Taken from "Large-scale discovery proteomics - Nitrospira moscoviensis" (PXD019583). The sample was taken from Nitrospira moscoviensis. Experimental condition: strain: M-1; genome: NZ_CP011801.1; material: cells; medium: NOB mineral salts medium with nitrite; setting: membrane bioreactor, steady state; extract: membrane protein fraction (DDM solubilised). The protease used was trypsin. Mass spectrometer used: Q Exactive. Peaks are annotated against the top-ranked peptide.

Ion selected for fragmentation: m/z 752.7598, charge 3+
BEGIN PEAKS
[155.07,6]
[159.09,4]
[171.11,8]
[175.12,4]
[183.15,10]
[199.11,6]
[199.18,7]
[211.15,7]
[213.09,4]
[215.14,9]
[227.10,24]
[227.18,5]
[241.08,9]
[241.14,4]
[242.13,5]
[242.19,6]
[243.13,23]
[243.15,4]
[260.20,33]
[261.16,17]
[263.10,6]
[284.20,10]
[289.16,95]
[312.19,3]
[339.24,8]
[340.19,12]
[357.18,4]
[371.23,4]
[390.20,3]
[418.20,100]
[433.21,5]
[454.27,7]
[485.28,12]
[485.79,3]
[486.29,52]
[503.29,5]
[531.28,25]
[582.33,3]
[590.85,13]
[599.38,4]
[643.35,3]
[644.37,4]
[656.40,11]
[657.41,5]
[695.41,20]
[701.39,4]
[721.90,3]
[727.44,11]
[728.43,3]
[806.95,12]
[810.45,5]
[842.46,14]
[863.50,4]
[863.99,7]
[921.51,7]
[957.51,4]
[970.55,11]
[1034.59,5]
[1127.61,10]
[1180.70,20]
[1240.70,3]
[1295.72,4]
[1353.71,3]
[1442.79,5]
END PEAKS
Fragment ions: 418.20 is b(3), 289.16 is b(2), 486.29 is y(4), 260.20 is y(2), 531.28 is b(4), 227.10 is internal PE, 1180.70 is y(11), 261.16 is a(2), 842.46 is y(8), 590.85 is y(11) 2+, 340.19 is internal LPE, 806.95 is y(15) 2+, 970.55 is y(9), 656.40 is y(6), 727.44 is y(7), 183.15 is internal PL-CO, 284.20 is internal ILG, 171.11 is internal LG, 339.24 is internal PLK, 211.15 is internal PL, 863.99 is y(16) 2+ isotope, 199.18 is internal IL-CO, 454.27 is internal DPLK, 242.19 is y(2)-H2O, 263.10 is internal FD, 199.11 is internal PE-CO, 1442.79 is y(13), 503.29 is a(4), 433.21 is internal GIFD, 227.18 is internal IL, 1295.72 is y(12), 701.39 is b(6), 371.23 is y(3)-H2O, 644.37 is b(5), 599.38 is y(5), 357.18 is internal DAGL, 213.09 is internal DP, 863.50 is y(16) 2+, 721.90 is y(13) 2+, 485.79 is y(9) 2+, 582.33 is y(11)-NH3 2+, 390.20 is a(3)
Assignment: [+27.9949]-FLEILGIFDPLKDAGLPELK (probable)
Modified residues: formylation on the N-terminus; Protein's organism: Nitrospira moscoviensis; Observed mass: 2255.258 Da; Residues whose order the peaks leave open: F1-L2, P10-L11, P17-E18, L19-K20